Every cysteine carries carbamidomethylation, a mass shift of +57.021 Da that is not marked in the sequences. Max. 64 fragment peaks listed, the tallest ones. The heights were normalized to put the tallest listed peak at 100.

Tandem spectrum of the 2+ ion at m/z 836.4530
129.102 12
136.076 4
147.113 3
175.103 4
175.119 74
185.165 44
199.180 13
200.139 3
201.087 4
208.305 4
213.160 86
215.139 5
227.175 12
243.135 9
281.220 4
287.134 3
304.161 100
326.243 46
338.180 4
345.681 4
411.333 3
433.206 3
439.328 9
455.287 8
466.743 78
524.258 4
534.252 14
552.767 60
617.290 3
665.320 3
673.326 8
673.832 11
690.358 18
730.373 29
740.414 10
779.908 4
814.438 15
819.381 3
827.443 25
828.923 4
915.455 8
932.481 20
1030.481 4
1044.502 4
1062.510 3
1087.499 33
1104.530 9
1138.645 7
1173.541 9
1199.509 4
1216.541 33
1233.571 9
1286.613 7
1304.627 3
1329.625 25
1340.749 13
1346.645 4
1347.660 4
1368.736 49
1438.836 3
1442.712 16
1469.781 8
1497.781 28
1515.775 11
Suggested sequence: LVIIEGDLERTEER (confidence 99%)
Modifications: none
Explained intensity: 89%
Backbone bonds with an ion: 12 of 13
Protein match: Tropomyosin alpha-3 chain (TPM3, P06753)
Observed mass: 1670.891 Da
Peak annotations:
175.119  y1+
304.161  y2+
433.206  y3+
534.252  y4+
690.358  y5+
932.481  y7+
466.743  y7++
524.258  y8++
1104.530  y9+
552.767  y9++
1233.571  y10+
617.290  y10++
1346.645  y11+
673.832  y11++
730.373  y12++
779.908  y13++
213.160  b2+
326.243  b3+
439.328  b4+
740.414  b7+
1138.645  b10+
1368.736  b12+
1497.781  b13+
287.134  y2-NH3+
673.326  y5-NH3+
915.455  y7-NH3+
1030.481  y8-NH3+
1087.499  y9-NH3+
1216.541  y10-NH3+
1329.625  y11-NH3+
665.320  y11-NH3++
1442.712  y12-NH3+
185.165  a2+
411.333  a4+
1340.749  a12+
1469.781  a13+
827.443  p-H2O++
199.180  internal II-CO
215.139  internal IE-CO
227.175  internal II
243.135  internal IE
455.287  internal VIIE

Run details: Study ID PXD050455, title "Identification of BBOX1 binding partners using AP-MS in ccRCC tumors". Sample organism: Homo sapiens. Conditions of this sample: material: cell-derived xenograft tumor; extract: HA-agarose immunoprecipitate, tryptic digest. Protein cleavage by trypsin. Fragmentation: HCD; instrument: Q Exactive HF.